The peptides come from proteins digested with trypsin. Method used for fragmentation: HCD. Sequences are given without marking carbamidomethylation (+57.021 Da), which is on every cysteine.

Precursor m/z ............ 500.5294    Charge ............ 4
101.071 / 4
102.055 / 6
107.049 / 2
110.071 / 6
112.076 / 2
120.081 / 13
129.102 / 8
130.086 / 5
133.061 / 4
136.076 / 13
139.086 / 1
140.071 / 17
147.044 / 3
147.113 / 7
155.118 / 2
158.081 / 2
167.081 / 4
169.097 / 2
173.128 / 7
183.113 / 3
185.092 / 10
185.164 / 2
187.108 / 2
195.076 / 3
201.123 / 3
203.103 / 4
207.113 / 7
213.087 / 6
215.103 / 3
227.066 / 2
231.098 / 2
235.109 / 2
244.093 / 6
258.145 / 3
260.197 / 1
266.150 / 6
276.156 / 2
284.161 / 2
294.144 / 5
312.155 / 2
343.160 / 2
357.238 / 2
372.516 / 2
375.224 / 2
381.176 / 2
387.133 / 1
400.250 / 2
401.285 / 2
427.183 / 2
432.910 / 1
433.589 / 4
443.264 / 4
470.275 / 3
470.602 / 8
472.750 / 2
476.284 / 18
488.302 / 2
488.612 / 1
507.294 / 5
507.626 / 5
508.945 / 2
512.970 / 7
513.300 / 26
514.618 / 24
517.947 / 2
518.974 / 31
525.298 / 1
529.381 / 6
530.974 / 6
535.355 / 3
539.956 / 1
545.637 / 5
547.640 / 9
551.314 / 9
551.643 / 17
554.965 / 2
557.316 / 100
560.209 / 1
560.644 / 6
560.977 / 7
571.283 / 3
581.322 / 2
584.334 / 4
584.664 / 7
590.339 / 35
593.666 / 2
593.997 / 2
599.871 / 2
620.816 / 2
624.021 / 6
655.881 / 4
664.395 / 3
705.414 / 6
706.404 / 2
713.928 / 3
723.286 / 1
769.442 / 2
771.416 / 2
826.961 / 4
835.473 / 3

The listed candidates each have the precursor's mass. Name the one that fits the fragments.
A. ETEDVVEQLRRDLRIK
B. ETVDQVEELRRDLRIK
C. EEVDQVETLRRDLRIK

Best fit: B

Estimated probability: 0.99
Peak assignments: y1 at 147.113; y2 at 260.197; y4 at 529.381; y8^2 at 535.355; y8^3 at 357.238; y9^2 at 599.871; y9^3 at 400.250; y10^2 at 664.395; y10^3 at 443.264; y11^2 at 713.928; y11^3 at 476.284; y12^3 at 518.974; y13^2 at 835.473; y13^3 at 557.316; y14^3 at 590.339; y15^3 at 624.021; b2 at 231.098; y1-H2O at 129.102; y1-NH3 at 130.086; y10-NH3^2 at 655.881; y11-NH3^2 at 705.414; y12-NH3^2 at 769.442; y13-NH3^2 at 826.961; b2-H2O at 213.087; b3-H2O at 312.155; b4-H2O at 427.183; a1 at 102.055; a2 at 203.103; internal TV-CO at 173.128; internal TV-H2O at 183.113; internal VD-CO at 187.108; internal TV at 201.123; internal VD at 215.103; internal DQ at 244.093; internal VDQ at 343.160; imm. Q at 101.071